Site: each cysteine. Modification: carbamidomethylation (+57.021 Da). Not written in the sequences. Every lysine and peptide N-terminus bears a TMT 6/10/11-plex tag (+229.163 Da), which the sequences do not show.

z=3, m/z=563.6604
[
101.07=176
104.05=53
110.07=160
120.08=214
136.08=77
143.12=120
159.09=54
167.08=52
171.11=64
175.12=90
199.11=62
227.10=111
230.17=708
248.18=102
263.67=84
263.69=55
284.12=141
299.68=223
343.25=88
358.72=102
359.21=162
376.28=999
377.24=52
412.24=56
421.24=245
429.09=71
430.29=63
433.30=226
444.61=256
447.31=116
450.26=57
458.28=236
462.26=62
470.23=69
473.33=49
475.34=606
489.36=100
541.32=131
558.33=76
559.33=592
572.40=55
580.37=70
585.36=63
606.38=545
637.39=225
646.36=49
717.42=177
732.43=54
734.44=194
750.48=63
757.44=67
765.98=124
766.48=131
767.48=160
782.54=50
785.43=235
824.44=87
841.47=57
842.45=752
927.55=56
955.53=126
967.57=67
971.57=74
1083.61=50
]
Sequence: EVTPEGLQMVK (prob. 99%)
Modified residues: only the fixed ones
Formula: C69[13C]8H131N15[15N]2O22S
Error: +0.6 ppm
Backbone bonds with an ion: 9 of 10
Residues whose order the peaks leave open: P4-E5
Peak identities:
101.07	imm. Q
104.05	imm. M
143.12	internal-GL-CO
171.11	internal-GL
199.11	internal-TP
227.10	internal-PE
230.17	whole tag
284.12	internal-PEG
359.21	b1
376.28	y1
430.29	a2
458.28	b2
475.34	y2
541.32	b3-H2O
559.33	b3
606.38	y3
717.42	y4-NH3
734.44	y4
785.43	b5
824.44	b6-H2O
842.45	b6
955.53	b7

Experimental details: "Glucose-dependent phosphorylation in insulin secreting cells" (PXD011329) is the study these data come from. Sampled organism(s): Rattus norvegicus. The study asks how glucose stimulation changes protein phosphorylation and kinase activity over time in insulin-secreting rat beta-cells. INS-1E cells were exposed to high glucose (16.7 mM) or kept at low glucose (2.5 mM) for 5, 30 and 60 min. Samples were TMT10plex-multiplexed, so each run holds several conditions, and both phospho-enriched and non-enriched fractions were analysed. Sample conditions: strain: INS-1E; material: cell lysate; medium: Krebs-Ringer bicarbonate HEPES buffer; multiplexed conditions: high glucose 16.7 mM and low glucose 2.5 mM at 5, 30 and 60 min. Proteins were digested with trypsin. MS used: LTQ Orbitrap Elite.